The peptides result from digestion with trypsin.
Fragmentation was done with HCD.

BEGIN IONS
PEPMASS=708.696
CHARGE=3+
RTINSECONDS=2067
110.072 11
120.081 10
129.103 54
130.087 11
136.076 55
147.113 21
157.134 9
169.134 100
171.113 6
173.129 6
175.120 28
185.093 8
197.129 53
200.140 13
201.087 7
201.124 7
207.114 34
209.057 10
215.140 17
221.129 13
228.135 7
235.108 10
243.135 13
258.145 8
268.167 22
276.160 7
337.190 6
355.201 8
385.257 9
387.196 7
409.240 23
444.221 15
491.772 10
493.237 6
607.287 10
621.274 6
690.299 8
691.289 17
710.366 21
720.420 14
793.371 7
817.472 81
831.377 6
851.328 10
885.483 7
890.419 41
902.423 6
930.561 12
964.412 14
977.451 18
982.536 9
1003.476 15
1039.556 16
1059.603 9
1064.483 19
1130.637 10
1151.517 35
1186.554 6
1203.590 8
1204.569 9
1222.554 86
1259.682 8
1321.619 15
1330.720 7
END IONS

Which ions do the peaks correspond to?
175.120 = y(1) +R; 385.257 = y(3) +PI; 720.420 = y(6) +PTH; 817.472 = y(7) +P; 409.240 = y(7) 2+; 930.561 = y(8) +L; 1059.603 = y(9) +E; 1130.637 = y(10) +A; 1259.682 = y(11) +E; 1330.720 = y(12) +A; 235.108 = b(2) +AY; 207.114 = a(2); 110.072 = immonium H; 136.076 = immonium Y

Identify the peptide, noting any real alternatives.
#1 AYQSATTAAEAELPPTHPIR, confident, 99%

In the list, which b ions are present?
b2.

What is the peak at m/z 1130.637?
m/z 1130.637 corresponds to y(10), i.e. the last 10 residues (AELPPTHPIR), charge 1+.

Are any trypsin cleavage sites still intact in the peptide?
No missed cleavages.